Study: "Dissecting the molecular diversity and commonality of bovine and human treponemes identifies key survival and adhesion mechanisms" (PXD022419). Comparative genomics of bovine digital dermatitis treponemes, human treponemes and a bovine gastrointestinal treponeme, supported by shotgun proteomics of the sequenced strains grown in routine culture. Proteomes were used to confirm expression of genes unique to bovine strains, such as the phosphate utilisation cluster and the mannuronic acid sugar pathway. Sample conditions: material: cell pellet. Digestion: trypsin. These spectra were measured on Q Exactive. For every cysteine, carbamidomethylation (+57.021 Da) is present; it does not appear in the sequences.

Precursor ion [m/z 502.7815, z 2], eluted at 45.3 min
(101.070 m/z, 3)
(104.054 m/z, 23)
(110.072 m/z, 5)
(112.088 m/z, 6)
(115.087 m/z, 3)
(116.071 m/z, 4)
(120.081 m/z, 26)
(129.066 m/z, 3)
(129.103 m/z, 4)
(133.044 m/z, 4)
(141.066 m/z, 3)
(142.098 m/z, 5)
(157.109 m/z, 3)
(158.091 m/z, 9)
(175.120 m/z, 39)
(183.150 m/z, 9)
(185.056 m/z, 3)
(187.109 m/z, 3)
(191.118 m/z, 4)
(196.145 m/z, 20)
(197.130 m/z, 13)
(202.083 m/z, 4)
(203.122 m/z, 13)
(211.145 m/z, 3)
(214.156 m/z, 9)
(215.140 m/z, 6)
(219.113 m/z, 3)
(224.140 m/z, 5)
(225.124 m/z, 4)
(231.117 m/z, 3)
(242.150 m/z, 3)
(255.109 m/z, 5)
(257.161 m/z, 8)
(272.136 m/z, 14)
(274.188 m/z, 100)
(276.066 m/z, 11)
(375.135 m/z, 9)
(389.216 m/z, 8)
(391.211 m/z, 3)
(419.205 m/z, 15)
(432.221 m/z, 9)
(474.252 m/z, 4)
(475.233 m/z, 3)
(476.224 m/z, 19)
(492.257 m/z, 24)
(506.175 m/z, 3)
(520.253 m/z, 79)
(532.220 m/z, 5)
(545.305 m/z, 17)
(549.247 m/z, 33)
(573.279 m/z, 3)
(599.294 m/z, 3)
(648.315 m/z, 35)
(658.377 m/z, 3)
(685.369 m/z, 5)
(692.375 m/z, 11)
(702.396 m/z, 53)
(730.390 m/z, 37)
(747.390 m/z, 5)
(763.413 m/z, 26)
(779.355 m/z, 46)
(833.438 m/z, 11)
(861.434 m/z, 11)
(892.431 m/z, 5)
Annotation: 101.070 [a1], 112.088 [R-NH3 immonium], 120.081 [F immonium], 157.109 [y1-H2O], 158.091 [y1-NH3], 175.120 [y1], 214.156 [a2], 224.140 [b2-H2O], 225.124 [b2-NH3], 242.150 [b2], 432.221 [y3], 545.305 [y4], 692.375 [y5], 763.413 [y6]
ID: QLAFLQER (prob. 99%)
Formula: C45H73N13O13; Explained intensity: 20%; Bond coverage: 5 of 7; Measured neutral mass: 1003.548 Da; Order not shown by the fragments: Q1-L2, Q6-E7
Apparently also in the isolation window: RDFTPIMVCDVR, 3+, precursor 503.58. Ions: 272.136 [b2], 274.188 [y2], 389.216 [y3], 419.205 [b3], 520.253 [b4], 549.247 [y4], 648.315 [y5], 730.390 [b6], 779.355 [y6], 861.434 [b7]